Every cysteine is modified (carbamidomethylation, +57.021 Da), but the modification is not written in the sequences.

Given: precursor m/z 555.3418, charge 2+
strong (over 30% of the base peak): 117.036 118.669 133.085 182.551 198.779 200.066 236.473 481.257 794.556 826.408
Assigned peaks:
481.257	b4
Candidate peptides:
* HQKSLIQKK: 60%
Precursor neutral mass: 1108.669 Da

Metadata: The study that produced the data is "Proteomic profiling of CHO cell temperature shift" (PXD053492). Derived from Cricetulus griseus. Cleavage enzyme: trypsin. Mass spectrometer: Orbitrap Eclipse. Fragmentation method: HCD.